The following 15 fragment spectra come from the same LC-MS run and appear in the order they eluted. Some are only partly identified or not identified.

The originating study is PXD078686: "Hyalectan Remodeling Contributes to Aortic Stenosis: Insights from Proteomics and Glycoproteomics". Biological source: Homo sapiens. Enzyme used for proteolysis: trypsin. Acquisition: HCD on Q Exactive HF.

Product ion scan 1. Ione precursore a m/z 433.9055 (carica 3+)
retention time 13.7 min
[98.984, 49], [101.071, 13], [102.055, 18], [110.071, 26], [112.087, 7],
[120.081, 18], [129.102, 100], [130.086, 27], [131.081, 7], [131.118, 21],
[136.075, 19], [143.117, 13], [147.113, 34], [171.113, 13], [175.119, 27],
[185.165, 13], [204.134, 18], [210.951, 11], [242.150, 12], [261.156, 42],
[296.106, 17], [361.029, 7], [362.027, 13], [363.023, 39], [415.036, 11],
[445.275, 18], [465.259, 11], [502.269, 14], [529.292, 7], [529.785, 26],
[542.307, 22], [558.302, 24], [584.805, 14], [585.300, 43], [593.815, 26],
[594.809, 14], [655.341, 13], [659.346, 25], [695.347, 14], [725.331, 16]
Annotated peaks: 147.113 [y1 +K], 204.134 [y2 +G], 261.156 [y3 +G], 131.081 [y3(2+)], 445.275 [y5 +AI], 465.259 [y9(2+)], 529.785 [y10(2+) +E], 593.815 [y11(2+) +Q], 242.150 [b2 +IQ], 129.102 [y1-18], 130.086 [y1-17], 584.805 [y11-18(2+)], 585.300 [y11-17(2+)], 101.071 [Imm-Q], 102.055 [Imm-E], 112.087 [Imm-R-17]
Candidate: IQENVRN[+0.9840]AIGGK
Probability correct: 0.80
Lower-ranked matches: IQEN[+0.9840]VRNAIGGK 0.15
Measured neutral mass: 1298.695 Da

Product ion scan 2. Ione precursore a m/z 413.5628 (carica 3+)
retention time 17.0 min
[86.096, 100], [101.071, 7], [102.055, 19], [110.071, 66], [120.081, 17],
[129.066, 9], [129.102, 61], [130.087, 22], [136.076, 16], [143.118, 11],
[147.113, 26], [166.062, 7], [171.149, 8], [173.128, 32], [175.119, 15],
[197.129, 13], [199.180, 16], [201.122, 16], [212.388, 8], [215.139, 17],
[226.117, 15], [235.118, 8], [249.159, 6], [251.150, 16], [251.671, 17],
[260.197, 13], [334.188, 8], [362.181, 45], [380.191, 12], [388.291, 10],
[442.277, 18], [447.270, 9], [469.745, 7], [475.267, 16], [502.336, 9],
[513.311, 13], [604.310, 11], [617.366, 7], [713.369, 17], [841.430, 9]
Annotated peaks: 147.113 [y1 +K], 260.197 [y2 +L], 388.291 [y3 +K], 502.336 [y4 +N], 251.671 [y4(2+)], 617.366 [y5 +N[+0.9840]], 380.191 [b3 +EIH], 129.102 [y1-18], 130.087 [y1-17], 362.181 [b3-18], 475.267 [b4-18], 604.310 [b5-18], 102.055 [a1], 215.139 [a2], 251.150 [internal IH], 86.096 [Imm-L/I], 110.071 [Imm-H]
Candidate: EIHLEN[+0.9840]NKLK
Probability correct: 0.95
Precursor mass error: -0.1 ppm | Cleavages seen: 6 of 9 | Measured neutral mass: 1237.667 Da

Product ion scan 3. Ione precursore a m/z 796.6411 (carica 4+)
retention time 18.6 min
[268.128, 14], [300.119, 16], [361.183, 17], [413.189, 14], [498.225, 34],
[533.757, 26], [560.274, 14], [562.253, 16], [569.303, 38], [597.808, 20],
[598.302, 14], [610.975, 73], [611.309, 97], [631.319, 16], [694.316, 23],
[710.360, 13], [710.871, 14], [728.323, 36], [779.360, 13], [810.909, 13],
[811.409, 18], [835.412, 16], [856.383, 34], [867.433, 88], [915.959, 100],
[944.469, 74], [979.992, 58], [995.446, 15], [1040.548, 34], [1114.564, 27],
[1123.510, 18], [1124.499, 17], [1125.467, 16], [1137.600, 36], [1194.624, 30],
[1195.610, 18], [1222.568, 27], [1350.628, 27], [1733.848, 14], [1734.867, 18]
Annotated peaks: -
Candidate: unidentified
Measured neutral mass: 3182.535 Da

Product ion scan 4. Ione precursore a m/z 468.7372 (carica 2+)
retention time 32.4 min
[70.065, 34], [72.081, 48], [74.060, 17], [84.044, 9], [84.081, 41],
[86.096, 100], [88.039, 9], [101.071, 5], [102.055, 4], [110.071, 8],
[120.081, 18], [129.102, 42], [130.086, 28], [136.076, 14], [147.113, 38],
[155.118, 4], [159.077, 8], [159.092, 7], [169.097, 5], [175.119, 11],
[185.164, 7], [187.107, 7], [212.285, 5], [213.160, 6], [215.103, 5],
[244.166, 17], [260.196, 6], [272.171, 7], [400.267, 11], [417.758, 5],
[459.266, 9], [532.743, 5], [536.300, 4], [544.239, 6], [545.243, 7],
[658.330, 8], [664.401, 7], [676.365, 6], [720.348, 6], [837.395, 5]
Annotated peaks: 147.113 [y1 +K], 244.166 [y2 +P], 837.395 [y7], 215.103 [b2 +VD], 129.102 [y1-18], 130.086 [y1-17], 187.107 [a2], 70.065 [Imm-P], 72.081 [Imm-V], 84.081 [Imm-K-17], 86.096 [Imm-L/I], 88.039 [Imm-D], 136.076 [Imm-Y]
Candidate: VDLSDYPK
Probability correct: 0.95
Precursor mass error: -0.2 ppm | Cleavages seen: 4 of 7 | Measured neutral mass: 935.460 Da

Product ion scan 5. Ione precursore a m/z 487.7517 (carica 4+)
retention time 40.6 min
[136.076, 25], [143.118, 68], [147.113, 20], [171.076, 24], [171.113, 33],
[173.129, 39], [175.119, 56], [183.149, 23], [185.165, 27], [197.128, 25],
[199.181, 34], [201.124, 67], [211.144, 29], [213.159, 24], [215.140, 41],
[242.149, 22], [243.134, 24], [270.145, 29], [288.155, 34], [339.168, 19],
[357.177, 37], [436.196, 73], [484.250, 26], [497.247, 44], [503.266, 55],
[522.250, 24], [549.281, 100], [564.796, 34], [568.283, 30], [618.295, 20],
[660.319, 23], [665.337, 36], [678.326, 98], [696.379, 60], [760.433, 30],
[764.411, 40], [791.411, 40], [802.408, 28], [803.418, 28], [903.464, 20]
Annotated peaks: 175.119 [y1 +R], 436.196 [y3 +C[+57.0215]T], 549.281 [y4 +I], 678.326 [y5 +E], 791.411 [y6 +L], 484.250 [y12(3+)], 497.247 [b4], 568.283 [b5 +A], 696.379 [b6 +K], 522.250 [b9(2+) +N[+0.9840]TM], 660.319 [y5-18]
Candidate: RPQDAKN[+0.9840]TMILEIC[+57.0215]TR picked at isotope +1
Probability correct: 0.90
Cleavages seen: 9 of 15 | Measured neutral mass: 1946.978 Da (M+1 peak)

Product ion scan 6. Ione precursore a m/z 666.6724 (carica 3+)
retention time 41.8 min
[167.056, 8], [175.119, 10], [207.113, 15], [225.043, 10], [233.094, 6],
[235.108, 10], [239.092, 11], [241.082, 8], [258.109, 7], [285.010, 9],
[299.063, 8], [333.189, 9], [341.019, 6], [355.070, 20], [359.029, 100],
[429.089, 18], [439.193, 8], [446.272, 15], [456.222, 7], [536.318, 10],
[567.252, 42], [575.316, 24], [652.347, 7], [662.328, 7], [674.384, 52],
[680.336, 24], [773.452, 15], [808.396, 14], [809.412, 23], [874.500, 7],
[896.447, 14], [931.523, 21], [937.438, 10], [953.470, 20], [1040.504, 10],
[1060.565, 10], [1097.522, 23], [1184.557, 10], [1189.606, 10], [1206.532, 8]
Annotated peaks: 175.119 [y1 +R], 931.523 [y8], 1060.565 [y9 +E], 1189.606 [y10 +E], 808.396 [b7], 937.438 [b8 +E]
Candidate: TTFLMVDEEQTVPFALR picked at isotope +1
Probability correct: 0.40
Measured neutral mass: 1996.995 Da (M+1 peak)

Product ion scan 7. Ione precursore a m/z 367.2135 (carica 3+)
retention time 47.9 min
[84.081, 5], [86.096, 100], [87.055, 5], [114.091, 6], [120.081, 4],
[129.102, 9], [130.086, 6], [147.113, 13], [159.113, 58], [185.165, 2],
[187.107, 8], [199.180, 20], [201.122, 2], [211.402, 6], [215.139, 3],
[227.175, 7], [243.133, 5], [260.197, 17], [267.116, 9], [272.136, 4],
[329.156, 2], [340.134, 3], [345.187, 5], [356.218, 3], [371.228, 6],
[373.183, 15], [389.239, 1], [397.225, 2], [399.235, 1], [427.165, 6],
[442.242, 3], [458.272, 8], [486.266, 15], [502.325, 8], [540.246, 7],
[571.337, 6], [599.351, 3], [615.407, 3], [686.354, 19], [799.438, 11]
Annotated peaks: 147.113 [y1 +K], 799.438 [y8], 201.122 [b2 +IS], 371.228 [b4 +VA], 129.102 [y1-18], 130.086 [y1-17], 84.081 [Imm-K-17], 86.096 [Imm-L/I]
Candidate: ISVAPGLADQK picked at isotope +1
Probability correct: 0.30
Lower-ranked matches: VGDQPTLQLK picked at isotope +1 0.05
Measured neutral mass: 1098.619 Da (M+1 peak)

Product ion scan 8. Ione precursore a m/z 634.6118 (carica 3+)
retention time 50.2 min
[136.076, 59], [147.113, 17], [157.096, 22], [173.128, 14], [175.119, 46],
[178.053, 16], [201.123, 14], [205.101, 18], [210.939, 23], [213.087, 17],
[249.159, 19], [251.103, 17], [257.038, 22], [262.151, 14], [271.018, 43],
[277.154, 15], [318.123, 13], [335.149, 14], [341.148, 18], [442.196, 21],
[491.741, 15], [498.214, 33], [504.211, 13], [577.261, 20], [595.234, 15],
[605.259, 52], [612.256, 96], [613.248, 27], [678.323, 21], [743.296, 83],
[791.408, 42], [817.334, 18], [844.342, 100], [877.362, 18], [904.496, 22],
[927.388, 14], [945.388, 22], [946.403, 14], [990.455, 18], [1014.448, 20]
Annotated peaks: 175.119 [y1 +R], 335.149 [y2 +C[+57.0215]], 498.214 [y3 +Y], 612.256 [y4 +N], 743.296 [y5 +M], 844.342 [y6 +T], 1014.448 [y8 +GL], 442.196 [b4], 605.259 [b5 +Y], 817.334 [b7 +PN[+0.9840]], 945.388 [b9 +AG], 318.123 [y2-17], 595.234 [y4-17], 927.388 [b9-18], 577.261 [a5], 213.087 [internal PN[+0.9840]], 341.148 [internal PEN], 504.211 [internal PENY], 136.076 [Imm-Y]
Candidate: TPENYPN[+0.9840]AGLTMNYC[+57.0215]R
Probability correct: 0.95
Precursor mass error: +2.7 ppm | Cleavages seen: 11 of 15 | Measured neutral mass: 1900.814 Da

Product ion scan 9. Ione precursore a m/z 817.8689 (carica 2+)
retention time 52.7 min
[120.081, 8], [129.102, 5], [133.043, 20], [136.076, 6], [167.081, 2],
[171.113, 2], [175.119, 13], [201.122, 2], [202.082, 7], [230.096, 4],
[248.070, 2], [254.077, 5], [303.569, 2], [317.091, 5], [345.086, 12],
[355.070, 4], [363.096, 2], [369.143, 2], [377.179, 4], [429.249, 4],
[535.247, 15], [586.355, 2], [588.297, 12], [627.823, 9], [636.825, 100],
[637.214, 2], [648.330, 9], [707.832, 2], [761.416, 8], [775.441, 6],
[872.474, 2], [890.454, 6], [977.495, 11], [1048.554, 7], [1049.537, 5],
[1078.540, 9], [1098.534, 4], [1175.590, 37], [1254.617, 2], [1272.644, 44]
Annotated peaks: 175.119 [y1 +R], 377.179 [y3 +SD], 535.247 [y5 +GT], 648.330 [y6 +L], 761.416 [y7 +L], 890.454 [y8 +E], 977.495 [y9 +S], 1078.540 [y10 +T], 1175.590 [y11 +P], 588.297 [y11(2+)], 1272.644 [y12 +P], 636.825 [y12(2+)], 363.096 [b3 +N[+0.9840]SC[+57.0215]], 627.823 [y12-18(2+)], 707.832 [y13-18(2+)], 345.086 [b3-18], 171.113 [internal LG], 248.070 [internal SC[+57.0215]], 133.043 [Imm-C(cam)]
Candidate: N[+0.9840]SC[+57.0215]PPTSELLGTSDR
Probability correct: 0.98
Precursor mass error: -1.3 ppm | Cleavages seen: 10 of 14 | Measured neutral mass: 1633.723 Da

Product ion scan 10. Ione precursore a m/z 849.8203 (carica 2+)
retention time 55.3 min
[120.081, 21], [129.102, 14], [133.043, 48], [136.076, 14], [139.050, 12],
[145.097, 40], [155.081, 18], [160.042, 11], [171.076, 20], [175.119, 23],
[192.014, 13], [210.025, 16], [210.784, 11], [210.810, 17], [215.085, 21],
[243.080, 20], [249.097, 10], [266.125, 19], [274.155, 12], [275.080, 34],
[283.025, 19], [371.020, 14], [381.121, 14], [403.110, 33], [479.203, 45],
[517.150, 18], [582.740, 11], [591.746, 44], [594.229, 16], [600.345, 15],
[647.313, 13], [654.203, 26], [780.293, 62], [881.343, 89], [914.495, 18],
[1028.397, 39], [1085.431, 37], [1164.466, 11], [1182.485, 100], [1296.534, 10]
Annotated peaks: 175.119 [y1 +R], 479.203 [y4 +C[+57.0215]GS], 594.229 [y5 +D], 780.293 [y7 +GE], 881.343 [y8 +T], 1085.431 [y10 +GF], 1182.485 [y11 +P], 591.746 [y11(2+)], 1296.534 [y12 +N], 243.080 [b2 +C[+39.9949]V], 403.110 [b3 +C[+57.0215]], 517.150 [b4 +N], 1164.466 [y11-18], 582.740 [y11-18(2+)], 654.203 [b6-17], 215.085 [a2], 155.081 [internal PG], 275.080 [internal C[+57.0215]N], 120.081 [Imm-F], 133.043 [Imm-C(cam)]
Candidate: C[+39.9949]VC[+57.0215]NPGFTGEDC[+57.0215]GSR
Probability correct: 0.75
Measured neutral mass: 1697.626 Da

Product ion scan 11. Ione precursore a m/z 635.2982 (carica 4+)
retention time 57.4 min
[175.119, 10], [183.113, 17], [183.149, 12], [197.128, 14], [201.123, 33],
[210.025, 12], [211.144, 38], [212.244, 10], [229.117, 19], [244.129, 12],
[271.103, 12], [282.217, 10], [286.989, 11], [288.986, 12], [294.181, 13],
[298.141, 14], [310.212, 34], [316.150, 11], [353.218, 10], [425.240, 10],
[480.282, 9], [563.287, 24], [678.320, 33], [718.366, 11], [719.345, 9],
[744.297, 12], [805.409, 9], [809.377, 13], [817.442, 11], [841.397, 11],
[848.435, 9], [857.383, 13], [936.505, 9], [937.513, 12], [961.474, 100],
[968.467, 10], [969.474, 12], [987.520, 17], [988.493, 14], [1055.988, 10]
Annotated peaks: 271.103 [y2 +DH], 744.297 [y6], 857.383 [y7 +L], 229.117 [b2 +ID], 316.150 [b3 +S], 841.397 [b14(2+)], 298.141 [b3-18], 201.123 [a2]
Candidate: IDSLLENDRQQTHMLDVMQDH
Probability correct: 0.90
Precursor mass error: -0.1 ppm | Cleavages seen: 5 of 20 | Measured neutral mass: 2537.164 Da

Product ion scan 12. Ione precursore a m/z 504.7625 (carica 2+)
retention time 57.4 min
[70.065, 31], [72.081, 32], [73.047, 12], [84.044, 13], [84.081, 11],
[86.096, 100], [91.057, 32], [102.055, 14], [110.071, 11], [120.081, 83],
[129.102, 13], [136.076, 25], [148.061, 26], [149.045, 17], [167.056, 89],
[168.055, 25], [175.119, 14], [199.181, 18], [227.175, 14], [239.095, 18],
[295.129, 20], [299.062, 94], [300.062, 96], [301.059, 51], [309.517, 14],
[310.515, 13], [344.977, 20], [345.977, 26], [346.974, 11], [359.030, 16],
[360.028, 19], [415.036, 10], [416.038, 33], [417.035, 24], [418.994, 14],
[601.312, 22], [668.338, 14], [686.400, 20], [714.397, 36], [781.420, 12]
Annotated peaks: 148.061 [y1 +E], 295.129 [y2 +F], 601.312 [b5], 714.397 [b6 +L], 686.400 [a6], 72.081 [Imm-V], 84.044 [Imm-E-18], 86.096 [Imm-L/I], 102.055 [Imm-E], 120.081 [Imm-F]
Candidate: MRDVVLFE
Probability correct: 0.45
Measured neutral mass: 1007.510 Da

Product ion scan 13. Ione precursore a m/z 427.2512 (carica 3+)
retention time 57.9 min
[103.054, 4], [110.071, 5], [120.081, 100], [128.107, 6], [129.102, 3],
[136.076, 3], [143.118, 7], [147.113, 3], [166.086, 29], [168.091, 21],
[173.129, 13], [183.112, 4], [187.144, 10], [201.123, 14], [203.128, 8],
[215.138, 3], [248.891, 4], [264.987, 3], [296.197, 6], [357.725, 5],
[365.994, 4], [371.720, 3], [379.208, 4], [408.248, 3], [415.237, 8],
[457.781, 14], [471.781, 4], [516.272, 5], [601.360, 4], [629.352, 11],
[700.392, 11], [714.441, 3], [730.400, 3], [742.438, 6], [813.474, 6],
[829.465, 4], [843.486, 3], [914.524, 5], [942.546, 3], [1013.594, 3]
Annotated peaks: -
Candidate: no peptide assigned
Measured neutral mass: 1278.732 Da

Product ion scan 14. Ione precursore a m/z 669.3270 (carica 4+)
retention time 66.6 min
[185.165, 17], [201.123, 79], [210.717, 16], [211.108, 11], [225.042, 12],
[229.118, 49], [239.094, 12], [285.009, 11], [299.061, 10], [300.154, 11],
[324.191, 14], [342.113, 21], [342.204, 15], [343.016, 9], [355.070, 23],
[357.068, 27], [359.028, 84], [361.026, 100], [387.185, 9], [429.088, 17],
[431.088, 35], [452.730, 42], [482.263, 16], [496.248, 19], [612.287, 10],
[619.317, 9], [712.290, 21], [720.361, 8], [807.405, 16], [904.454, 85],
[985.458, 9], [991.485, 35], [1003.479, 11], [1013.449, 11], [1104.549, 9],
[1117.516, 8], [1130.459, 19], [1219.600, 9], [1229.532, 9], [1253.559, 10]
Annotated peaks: 482.263 [y4], 619.317 [y5 +H], 720.361 [y6 +T], 807.405 [y7 +S], 904.454 [y8 +P], 452.730 [y8(2+)], 991.485 [y9 +S], 496.248 [y9(2+)], 1104.549 [y10 +L], 1117.516 [y21(2+)], 229.118 [b2 +EV], 342.204 [b3 +I], 612.287 [y11-18(2+)], 211.108 [b2-18], 324.191 [b3-18], 201.123 [a2]
Candidate: EVIVGPDTTSYSLADLSPSTHYTAK, carrying a sodium ion in place of a proton (+21.982 Da) at an undetermined site
Probability correct: 0.40
Measured neutral mass: 2673.279 Da

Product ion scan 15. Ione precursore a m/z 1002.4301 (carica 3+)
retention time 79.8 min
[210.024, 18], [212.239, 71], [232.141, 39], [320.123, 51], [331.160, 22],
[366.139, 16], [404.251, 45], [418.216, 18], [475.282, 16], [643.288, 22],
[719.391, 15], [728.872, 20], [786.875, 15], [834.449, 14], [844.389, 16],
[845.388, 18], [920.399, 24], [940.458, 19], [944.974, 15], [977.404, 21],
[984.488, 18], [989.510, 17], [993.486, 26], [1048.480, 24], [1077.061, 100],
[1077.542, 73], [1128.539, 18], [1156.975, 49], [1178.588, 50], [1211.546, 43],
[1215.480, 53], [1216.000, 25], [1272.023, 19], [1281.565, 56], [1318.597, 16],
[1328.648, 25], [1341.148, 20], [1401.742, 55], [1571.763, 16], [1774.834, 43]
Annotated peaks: 418.216 [y3 +GWR], 1048.480 [y8], 1211.546 [y9 +Y], 977.404 [y16(2+)], 920.399 [b8-17]
Candidate: EVSFLNC[+57.0215]SLDN[+0.9840]GGC[+57.0215]THYC[+57.0215]LEEVGWR picked at isotope +2
Probability correct: 0.35
Lower-ranked matches: EVSFLN[+0.9840]C[+57.0215]SLDNGGC[+57.0215]THYC[+57.0215]LEEVGWR picked at isotope +2 0.25
Measured neutral mass: 3004.268 Da (M+2 peak)